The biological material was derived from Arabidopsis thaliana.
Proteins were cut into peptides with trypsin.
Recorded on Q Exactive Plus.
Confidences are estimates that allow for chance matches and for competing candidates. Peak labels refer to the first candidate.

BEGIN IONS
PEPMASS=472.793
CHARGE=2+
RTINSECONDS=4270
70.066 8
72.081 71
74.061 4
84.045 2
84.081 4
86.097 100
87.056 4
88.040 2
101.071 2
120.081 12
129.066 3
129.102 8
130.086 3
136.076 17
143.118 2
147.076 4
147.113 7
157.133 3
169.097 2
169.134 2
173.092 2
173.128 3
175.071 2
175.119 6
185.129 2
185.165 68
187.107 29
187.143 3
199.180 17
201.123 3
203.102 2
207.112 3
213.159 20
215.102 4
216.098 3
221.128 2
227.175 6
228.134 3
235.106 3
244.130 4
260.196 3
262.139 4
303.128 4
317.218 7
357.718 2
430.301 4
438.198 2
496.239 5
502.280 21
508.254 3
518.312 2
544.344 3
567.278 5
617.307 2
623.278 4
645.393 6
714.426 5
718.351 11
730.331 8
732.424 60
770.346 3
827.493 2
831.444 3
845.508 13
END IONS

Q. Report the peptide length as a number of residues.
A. A total of 9 residues.

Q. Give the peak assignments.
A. 86.097 immonium L/I | 72.081 immonium V | 185.165 a2 | 732.424 y7 | 213.159 b2 | 845.508 y8 | 129.102 y1-H2O | 147.113 y1 | 317.218 y3 | 645.393 y6 | 74.061 immonium T | 430.301 y4 | 87.056 immonium N | 303.128 STN internal | 84.081 immonium K-NH3 | 216.098 TN internal | 544.344 y5 | 173.128 LS-CO internal | 260.196 y2 | 130.086 y1-NH3 | 201.123 LS internal | 228.134 NL internal | 827.493 y8-H2O

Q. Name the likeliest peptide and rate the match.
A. VLSTNLGLK
Confidence: 0.99